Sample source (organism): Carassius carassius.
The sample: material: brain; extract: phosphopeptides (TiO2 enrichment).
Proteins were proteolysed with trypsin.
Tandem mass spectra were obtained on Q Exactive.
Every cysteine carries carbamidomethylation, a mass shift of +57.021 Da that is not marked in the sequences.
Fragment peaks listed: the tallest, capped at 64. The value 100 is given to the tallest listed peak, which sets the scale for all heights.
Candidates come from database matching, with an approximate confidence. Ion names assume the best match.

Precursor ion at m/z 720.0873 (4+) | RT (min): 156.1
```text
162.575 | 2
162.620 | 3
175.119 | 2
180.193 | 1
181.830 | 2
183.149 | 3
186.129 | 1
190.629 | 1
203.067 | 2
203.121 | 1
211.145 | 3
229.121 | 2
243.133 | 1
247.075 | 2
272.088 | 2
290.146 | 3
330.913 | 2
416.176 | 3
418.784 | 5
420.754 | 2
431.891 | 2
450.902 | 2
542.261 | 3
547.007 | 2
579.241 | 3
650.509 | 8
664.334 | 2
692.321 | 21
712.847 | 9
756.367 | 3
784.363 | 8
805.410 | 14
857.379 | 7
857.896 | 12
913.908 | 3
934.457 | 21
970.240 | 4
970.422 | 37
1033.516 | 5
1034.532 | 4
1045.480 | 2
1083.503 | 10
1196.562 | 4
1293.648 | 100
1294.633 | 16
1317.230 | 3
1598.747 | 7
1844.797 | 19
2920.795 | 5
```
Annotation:
175.119: y1
290.146: y2
784.363: y6
970.422: y8
1083.503: y9
542.261: y9(2+)
1293.648: y11
431.891: y11(3+)
712.847: y12(2+)
756.367: y13(2+)
1598.747: y14
857.379: y15(2+)
1844.797: y16
416.176: b4
579.241: b5
692.321: b6
805.410: b7
934.457: b8
1033.516: b9
913.908: y16-18(2+)
664.334: a6
183.149: internal PL-28
203.067: internal DS
211.145: internal PL
229.121: internal EV
243.133: internal IE
247.075: internal MD
Assignment: DGKDYIIEVMDSSMPLIGEHVEEDR
Probability correct: 99%
PTMs: none | Calculated monoisotopic mass: 2876.3208 Da | Error: -0.3 ppm | Explained intensity: 78% | Bonds covered: 16 of 24 | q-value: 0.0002 | Protein match: Synapsin-3 (syn3, A0A6P6K4U1) | Protein positions: 381-405 | Precursor neutral mass: 2876.320 Da | Order not shown by the fragments: D1-D4, P15-L16, G18-E19, H20-E23